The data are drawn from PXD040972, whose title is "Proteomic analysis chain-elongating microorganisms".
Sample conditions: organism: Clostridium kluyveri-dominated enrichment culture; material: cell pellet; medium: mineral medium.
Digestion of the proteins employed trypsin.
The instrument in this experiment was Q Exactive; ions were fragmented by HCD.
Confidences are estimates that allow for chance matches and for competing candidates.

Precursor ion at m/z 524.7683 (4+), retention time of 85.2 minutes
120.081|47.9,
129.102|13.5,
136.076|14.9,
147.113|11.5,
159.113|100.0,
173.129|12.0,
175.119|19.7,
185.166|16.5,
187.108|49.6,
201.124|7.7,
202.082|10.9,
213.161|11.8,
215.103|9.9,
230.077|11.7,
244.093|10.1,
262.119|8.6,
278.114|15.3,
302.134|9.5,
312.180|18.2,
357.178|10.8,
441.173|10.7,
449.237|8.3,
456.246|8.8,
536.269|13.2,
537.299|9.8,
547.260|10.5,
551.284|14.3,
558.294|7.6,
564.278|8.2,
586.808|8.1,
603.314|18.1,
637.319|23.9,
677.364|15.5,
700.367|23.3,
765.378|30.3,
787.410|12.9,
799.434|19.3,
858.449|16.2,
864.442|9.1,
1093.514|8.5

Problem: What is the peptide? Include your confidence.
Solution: VLENFISSLDNVQTSHHR
Reliability: 99%

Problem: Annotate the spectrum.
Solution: 120.081 (F immonium), 175.119 (y1), 185.166 (a2), 213.161 (b2), 312.180 (y2), 357.178 (internal LEN), 449.237 (y3), 456.246 (b4), 536.269 (y4), 547.260 (y9^2), 603.314 (b5), 637.319 (y5), 765.378 (y6), 864.442 (y7), 1093.514 (y9)
Probable second peptide in the scan: NKFSSIVVYNYIK/3 at m/z 525.62, with 147.113 (y1), 564.278 (b5), 677.364 (b6), 700.367 (y5), 799.434 (y6)